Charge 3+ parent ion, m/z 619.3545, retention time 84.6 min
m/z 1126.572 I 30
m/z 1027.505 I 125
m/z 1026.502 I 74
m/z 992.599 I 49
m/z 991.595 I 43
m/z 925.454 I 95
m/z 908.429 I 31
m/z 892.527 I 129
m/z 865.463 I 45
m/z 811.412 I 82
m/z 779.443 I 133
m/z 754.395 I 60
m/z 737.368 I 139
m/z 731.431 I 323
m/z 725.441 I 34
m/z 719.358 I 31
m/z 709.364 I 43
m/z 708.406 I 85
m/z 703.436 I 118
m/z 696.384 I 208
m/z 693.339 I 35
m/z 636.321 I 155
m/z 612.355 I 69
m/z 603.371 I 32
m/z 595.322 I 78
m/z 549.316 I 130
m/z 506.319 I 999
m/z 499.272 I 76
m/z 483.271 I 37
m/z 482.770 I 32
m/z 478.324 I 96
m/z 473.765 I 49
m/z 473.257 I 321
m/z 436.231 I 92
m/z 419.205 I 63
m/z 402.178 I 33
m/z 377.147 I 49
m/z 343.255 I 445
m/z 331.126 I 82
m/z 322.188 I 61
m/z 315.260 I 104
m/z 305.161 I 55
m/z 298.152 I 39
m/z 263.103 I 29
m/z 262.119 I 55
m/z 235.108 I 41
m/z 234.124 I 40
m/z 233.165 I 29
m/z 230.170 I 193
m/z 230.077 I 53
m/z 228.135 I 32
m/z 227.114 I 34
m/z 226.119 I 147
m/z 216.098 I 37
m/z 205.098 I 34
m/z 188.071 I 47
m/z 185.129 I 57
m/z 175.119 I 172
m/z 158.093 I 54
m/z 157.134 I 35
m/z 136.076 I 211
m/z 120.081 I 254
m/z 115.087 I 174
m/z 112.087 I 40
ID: GADYTK[TMT6plex]VLAIASRYV [highly likely, 90%]
Elemental formula: C82[13C]4H139N20[15N]O24
Error: +0.6 ppm
Organism: Drosophila melanogaster
Precursor neutral mass: 1855.042 Da
Order not fixed by the main ion series: G1-K6, A11-V15
Peak assignments:
m/z 1126.572 I 30 none
m/z 1027.505 I 125 none
m/z 1026.502 I 74 none
m/z 992.599 I 49 y(9)+i
m/z 991.595 I 43 y(9)
m/z 925.454 I 95 none
m/z 908.429 I 31 none
m/z 892.527 I 129 y(8)
m/z 865.463 I 45 b(6)
m/z 811.412 I 82 none
m/z 779.443 I 133 y(7)
m/z 754.395 I 60 none
m/z 737.368 I 139 none
m/z 731.431 I 323 none
m/z 725.441 I 34 none
m/z 719.358 I 31 none
m/z 709.364 I 43 none
m/z 708.406 I 85 y(6)
m/z 703.436 I 118 none
m/z 696.384 I 208 none
m/z 693.339 I 35 none
m/z 636.321 I 155 none
m/z 612.355 I 69 none
m/z 603.371 I 32 none
m/z 595.322 I 78 y(5)
m/z 549.316 I 130 none
m/z 506.319 I 999 none
m/z 499.272 I 76 none
m/z 483.271 I 37 b(7)(2+)+i
m/z 482.770 I 32 b(7)(2+)
m/z 478.324 I 96 none
m/z 473.765 I 49 b(7)-H2O(2+)
m/z 473.257 I 321 none
m/z 436.231 I 92 none
m/z 419.205 I 63 none
m/z 402.178 I 33 none
m/z 377.147 I 49 none
m/z 343.255 I 445 none
m/z 331.126 I 82 none
m/z 322.188 I 61 none
m/z 315.260 I 104 none
m/z 305.161 I 55 none
m/z 298.152 I 39 none
m/z 263.103 I 29 none
m/z 262.119 I 55 none
m/z 235.108 I 41 none
m/z 234.124 I 40 none
m/z 233.165 I 29 none
m/z 230.170 I 193 whole tag
m/z 230.077 I 53 none
m/z 228.135 I 32 none
m/z 227.114 I 34 none
m/z 226.119 I 147 none
m/z 216.098 I 37 a(3)
m/z 205.098 I 34 none
m/z 188.071 I 47 none
m/z 185.129 I 57 none
m/z 175.119 I 172 none
m/z 158.093 I 54 none
m/z 157.134 I 35 none
m/z 136.076 I 211 immonium Y
m/z 120.081 I 254 none
m/z 115.087 I 174 none
m/z 112.087 I 40 immonium R-NH3

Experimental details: Derived from Drosophila melanogaster. The sample: extract: iPOND streptavidin pull-down of EdU-labelled nascent chromatin; multiplexed conditions: EdU pulse and thymidine chase replicates. Proteins were digested with trypsin. Ion dissociation was performed by HCD.